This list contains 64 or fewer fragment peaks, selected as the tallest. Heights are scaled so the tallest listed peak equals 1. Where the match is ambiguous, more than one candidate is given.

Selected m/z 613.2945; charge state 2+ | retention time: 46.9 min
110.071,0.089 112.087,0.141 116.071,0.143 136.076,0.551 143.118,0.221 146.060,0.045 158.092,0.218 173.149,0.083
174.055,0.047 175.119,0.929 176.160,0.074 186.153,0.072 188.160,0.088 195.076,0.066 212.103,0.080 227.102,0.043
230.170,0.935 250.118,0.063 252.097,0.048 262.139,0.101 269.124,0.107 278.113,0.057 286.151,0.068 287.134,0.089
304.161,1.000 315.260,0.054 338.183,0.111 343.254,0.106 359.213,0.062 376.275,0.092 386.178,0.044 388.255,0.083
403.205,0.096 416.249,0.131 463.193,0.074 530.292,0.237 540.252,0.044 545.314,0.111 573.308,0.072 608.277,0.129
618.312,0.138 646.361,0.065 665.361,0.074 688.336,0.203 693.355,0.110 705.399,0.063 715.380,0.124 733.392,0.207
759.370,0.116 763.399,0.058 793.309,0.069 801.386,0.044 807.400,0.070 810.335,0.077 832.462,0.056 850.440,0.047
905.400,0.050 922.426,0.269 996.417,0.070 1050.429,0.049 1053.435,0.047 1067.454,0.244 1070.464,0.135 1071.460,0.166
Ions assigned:
| m/z | ion |
|---|---|
| 175.119 | y1+ +R |
| 304.161 | y2+ +E |
| 810.335 | y6+ |
| 416.249 | b1+ +[+229.1629]-W |
| 530.292 | b2+ +N |
| 693.355 | b3+ +Y |
| 807.400 | b4+ +N |
| 922.426 | b5+ +D |
| 158.092 | y1-NH3+ |
| 286.151 | y2-H2O+ |
| 287.134 | y2-NH3+ |
| 793.309 | y6-NH3+ |
| 905.400 | b5-NH3+ |
| 388.255 | a1+ |
| 665.361 | a3+ |
| 250.118 | NY-CO internal |
| 278.113 | NY internal |
| 112.087 | imm. R-NH3 |
| 136.076 | imm. Y |
| 230.170 | whole tag |
Assignment: [+229.1629]-WNYNDER
ID confidence: 99%
Elemental formula: C51[13C]4H77N14[15N]O17; Precursor mass error: +1.5 ppm; Intensity explained: 56%; Cleavages seen: 6 of 6; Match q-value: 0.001; Protein match: Glucosidase II subunit alpha (GCS2alpha, Q7KMM4); Protein's organism: Drosophila melanogaster; Observed mass: 1224.574 Da

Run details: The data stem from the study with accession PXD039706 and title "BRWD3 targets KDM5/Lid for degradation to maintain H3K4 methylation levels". The sample comes from Drosophila melanogaster. Sample conditions: material: embryos; time: 18-24 h after egg laying; extract: anti-HA immunoprecipitation; mixed conditions: BRWD3-HA IP and Oregon-R control IP, 3 replicates each. The digest was prepared with trypsin. Instrument: Orbitrap Fusion, HCD.